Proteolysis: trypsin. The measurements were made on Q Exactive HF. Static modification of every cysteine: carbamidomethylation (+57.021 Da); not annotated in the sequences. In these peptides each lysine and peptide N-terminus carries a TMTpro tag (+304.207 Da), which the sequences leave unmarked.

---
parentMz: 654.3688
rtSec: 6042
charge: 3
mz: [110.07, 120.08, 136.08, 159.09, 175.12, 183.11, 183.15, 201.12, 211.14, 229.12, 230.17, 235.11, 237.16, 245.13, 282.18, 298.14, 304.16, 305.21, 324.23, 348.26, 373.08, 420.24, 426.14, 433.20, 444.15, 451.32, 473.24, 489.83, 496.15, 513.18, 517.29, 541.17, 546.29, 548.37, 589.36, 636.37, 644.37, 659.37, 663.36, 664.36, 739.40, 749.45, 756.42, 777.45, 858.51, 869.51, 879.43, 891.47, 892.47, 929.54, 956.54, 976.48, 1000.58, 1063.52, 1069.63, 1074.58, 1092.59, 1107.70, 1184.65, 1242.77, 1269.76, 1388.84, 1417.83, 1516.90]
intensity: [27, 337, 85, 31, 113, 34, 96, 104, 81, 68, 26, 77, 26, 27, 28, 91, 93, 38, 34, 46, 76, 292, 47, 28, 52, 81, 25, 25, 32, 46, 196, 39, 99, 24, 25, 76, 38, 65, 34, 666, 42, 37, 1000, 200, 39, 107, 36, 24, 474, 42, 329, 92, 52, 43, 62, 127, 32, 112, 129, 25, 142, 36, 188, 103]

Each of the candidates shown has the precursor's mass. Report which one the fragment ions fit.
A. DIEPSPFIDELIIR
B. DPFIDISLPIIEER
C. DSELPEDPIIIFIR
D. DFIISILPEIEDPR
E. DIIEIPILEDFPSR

B - DPFIDISLPIIEER. Per candidate, the matched b and y ions number 2 for A, 16 for B, 2 for C, 2 for D and 2 for E.

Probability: 99%
Fragment ions:
y1: 175.12
y2: 304.16
y3: 433.20
y4: 546.29
y5: 659.37
y6: 756.42
y7: 869.51
y8: 956.54
y9: 1069.63
y10: 1184.65
b1: 420.24
b2: 517.29
b3: 664.36
b4: 777.45
b5: 892.47
b7: 1092.59
y6-NH3: 739.40
b7-H2O: 1074.58
a3: 636.37
a4: 749.45
int. IS-H2O: 183.11
int. LP-CO: 183.15
int. IS: 201.12
int. LP: 211.14
int. ID: 229.12
int. PF: 245.13
int. LPI: 324.23
int. PFID: 473.24
imm(F): 120.08
whole tag: 305.21